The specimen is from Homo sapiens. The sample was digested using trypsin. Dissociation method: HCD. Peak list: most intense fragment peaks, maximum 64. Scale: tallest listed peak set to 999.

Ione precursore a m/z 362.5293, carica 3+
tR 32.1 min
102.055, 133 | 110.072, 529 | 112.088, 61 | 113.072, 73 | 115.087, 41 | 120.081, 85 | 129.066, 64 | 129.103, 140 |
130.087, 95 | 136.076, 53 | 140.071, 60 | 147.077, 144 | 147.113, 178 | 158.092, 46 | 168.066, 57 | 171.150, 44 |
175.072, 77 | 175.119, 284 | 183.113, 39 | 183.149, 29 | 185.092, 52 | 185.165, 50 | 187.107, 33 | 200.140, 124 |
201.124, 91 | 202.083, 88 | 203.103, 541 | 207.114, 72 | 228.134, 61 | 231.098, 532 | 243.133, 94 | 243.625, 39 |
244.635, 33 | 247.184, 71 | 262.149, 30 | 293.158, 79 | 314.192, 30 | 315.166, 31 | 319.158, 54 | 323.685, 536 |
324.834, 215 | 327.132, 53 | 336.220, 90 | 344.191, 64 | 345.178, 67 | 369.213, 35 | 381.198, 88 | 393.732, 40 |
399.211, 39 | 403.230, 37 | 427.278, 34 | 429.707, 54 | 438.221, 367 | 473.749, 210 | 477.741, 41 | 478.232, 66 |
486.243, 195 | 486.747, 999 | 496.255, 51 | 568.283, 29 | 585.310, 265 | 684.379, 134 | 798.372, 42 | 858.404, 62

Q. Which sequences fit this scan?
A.
- LPNDSRVER (0.99)

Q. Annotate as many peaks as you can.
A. {"E immonium": 102.055, "R-NH3 immonium": 112.088, "y1-NH3": 158.092, "y1": 175.119, "a2": 183.149, "y5(2+)": 323.685, "y8(3+)": 324.834, "int PND": 327.132, "y6(2+)": 381.198, "y3": 403.230, "y7-NH3(2+)": 429.707, "y7(2+)": 438.221, "y8-H2O(2+)": 477.741, "y8-NH3(2+)": 478.232, "y8(2+)": 486.747, "y7-NH3": 858.404}